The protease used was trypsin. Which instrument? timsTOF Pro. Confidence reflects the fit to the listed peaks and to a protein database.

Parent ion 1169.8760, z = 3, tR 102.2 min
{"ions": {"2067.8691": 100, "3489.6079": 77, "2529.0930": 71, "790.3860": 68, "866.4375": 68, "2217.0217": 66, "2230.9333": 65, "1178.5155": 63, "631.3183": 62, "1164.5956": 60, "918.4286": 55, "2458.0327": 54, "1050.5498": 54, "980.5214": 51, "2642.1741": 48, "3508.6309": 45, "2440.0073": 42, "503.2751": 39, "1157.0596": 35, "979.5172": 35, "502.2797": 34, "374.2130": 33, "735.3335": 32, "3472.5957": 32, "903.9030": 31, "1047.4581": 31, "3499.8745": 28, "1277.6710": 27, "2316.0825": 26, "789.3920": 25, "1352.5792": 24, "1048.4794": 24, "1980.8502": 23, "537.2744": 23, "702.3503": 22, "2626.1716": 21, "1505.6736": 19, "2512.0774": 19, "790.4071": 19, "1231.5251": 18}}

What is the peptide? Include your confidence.
EFIFSELLANLYSC(+71.04)GDQNTLMEESAEQAQR - 98%

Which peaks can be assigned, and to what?
374.2130 y(3), 502.2797 y(4), 537.2744 b(4), 631.3183 y(5), 702.3503 y(6), 735.3335 b(6)-18, 789.3920 y(7), 866.4375 b(7), 903.9030 y(16)^2+, 918.4286 y(8), 979.5172 b(8), 1047.4581 y(9), 1050.5498 b(9), 1164.5956 b(10), 1178.5155 y(10), 1277.6710 b(11), 1980.8502 y(17), 2067.8691 y(18), 2217.0217 b(19), 2230.9333 y(19), 2440.0073 y(21)-18, 2458.0327 y(21), 2512.0774 y(22)-17, 2529.0930 y(22), 2642.1741 y(23)